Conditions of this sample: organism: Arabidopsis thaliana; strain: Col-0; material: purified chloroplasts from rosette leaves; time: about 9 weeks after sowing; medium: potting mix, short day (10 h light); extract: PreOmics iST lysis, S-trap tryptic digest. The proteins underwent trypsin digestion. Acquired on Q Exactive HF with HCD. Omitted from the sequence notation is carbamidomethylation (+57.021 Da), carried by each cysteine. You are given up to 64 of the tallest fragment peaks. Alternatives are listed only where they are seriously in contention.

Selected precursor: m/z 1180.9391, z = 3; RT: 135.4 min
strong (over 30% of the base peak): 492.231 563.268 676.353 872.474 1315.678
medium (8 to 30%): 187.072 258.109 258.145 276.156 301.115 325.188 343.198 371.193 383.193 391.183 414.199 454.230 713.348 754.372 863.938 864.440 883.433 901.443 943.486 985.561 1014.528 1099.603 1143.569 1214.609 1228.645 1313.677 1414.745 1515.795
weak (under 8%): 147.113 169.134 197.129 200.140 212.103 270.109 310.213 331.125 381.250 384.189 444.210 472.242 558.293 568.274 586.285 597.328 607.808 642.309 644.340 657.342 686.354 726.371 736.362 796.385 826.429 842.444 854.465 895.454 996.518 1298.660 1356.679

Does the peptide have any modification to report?
Nope.

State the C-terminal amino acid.
K, that is, lysine.

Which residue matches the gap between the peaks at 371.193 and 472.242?
Spacing 101.049 -> threonine (T), residue mass 101.048.

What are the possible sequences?
1. EGAITGGPAFIEAVGENILDATVSENLPVLATDEK - 99%

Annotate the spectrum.
147.11 -> y1; 169.13 -> internal-PV-CO; 187.07 -> b2; 197.13 -> internal-PV; 212.10 -> internal-GGP; 258.11 -> b3; 258.15 -> y2-H2O; 276.16 -> y2; 301.12 -> internal-GEN; 310.21 -> internal-LPV; 325.19 -> internal-NLP; 331.13 -> internal-SEN; 343.20 -> a4; 371.19 -> b4; 381.25 -> internal-PVLA; 391.18 -> y3; 414.20 -> internal-GENI; 444.21 -> internal-SENL; 454.23 -> b5-H2O; 472.24 -> b5; 492.23 -> y4; 558.29 -> a7; 563.27 -> y5; 568.27 -> b7-H2O; 586.29 -> b7; 597.33 -> internal-PVLATD; 676.35 -> y6; 736.36 -> b9-H2O; 754.37 -> b9; 854.47 -> y8-H2O; 872.47 -> y8; 883.43 -> b10-H2O; 901.44 -> b10; 985.56 -> y9; 996.52 -> b11-H2O; 1014.53 -> b11; 1099.60 -> y10; 1143.57 -> b12; 1214.61 -> b13; 1228.65 -> y11; 1298.66 -> y12-NH3; 1313.68 -> b14; 1315.68 -> y12; 1414.75 -> y13; 1515.80 -> y14

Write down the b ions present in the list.
b2, b3, b4, b5, b7, b9, b10, b11, b12, b13 and b14.

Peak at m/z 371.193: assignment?
What appears at m/z 371.193 is b4, namely the first 4 residues (EGAI), charge 1+.

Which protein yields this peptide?
UPF0603 protein At1g54780, chloroplastic (At1g54780, Q9ZVL6, Arabidopsis thaliana), residues 176 to 210.